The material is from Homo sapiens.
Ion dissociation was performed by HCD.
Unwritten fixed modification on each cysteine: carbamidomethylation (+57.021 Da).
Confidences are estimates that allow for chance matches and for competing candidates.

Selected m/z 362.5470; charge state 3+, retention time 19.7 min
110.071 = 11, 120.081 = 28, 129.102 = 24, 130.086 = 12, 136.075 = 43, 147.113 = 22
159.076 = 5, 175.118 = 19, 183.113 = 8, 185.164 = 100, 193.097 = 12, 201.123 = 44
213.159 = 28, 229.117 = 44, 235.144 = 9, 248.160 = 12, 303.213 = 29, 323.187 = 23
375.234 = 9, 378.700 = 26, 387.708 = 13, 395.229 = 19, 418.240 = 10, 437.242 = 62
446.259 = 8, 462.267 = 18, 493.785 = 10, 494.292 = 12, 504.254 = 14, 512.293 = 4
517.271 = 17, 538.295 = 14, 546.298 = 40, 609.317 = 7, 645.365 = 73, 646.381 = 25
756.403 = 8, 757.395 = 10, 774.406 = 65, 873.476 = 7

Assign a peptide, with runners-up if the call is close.
VIVEVQDRK
Estimated probability: 99%
Not ruled out: nothing close

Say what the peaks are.
a2 = 185.164, y5 = 645.365, y6 = 774.406, y7^2+ = 437.242, VE-28 internal = 201.123, VE internal = 229.117, y4 = 546.298, y2 = 303.213, b2 = 213.159, y6-18^2+ = 378.700, y1-18 = 129.102, y5^2+ = 323.187, y1 = 147.113, y6^2+ = 387.708, y1-17 = 130.086, y3 = 418.240, y8^2+ = 493.785, y6-18 = 756.403, y7 = 873.476